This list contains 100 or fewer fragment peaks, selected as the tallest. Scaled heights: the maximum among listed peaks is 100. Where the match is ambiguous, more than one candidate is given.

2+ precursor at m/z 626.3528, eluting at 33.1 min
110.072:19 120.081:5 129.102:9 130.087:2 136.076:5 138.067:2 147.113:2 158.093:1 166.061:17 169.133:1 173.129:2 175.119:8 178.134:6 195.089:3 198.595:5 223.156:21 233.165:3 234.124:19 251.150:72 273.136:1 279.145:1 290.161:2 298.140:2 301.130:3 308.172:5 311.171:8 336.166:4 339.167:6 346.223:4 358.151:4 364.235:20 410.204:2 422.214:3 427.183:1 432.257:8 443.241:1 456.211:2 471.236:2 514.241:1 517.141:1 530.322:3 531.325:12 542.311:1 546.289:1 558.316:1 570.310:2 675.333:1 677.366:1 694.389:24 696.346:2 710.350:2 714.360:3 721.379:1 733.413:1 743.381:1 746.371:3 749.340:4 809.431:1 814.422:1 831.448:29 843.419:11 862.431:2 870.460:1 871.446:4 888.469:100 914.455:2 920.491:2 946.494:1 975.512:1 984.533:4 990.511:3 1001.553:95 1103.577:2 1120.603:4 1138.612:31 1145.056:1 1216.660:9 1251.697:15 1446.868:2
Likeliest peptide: LHLGHYVGSIR
Confidence in the match: 0.99
PTMs: none | Elemental formula: C57H90N18O14 | Explained intensity: 75% | Bond coverage: 8 of 10 | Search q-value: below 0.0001 | Neutral mass: 1250.691 Da
Peak assignments: imm H (110.072), imm Y (136.076), y1-NH3 (158.093), y1 (175.119), internal GH (195.089), a2 (223.156), b2 (251.150), internal HY-CO (273.136), internal HY (301.130), internal HLG (308.172), b3-H2O (346.223), internal GHY (358.151), b3 (364.235), y4 (432.257), internal LGHY (471.236), a5 (530.322), y5 (531.325), b5 (558.316), y6-NH3 (677.366), y6 (694.389), b6 (721.379), y7-NH3 (814.422), y7 (831.448), y8-H2O (870.460), y8-NH3 (871.446), y8 (888.469), b9-H2O (946.494), y9-NH3 (984.533), y9 (1001.553), y10-H2O (1120.603), y10 (1138.612), precursor (1251.697)

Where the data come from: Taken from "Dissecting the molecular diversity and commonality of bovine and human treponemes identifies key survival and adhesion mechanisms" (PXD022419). Conditions of this sample: organism: Treponema phagedenis; material: cell pellet. Protease used: trypsin. Instrument: Q Exactive.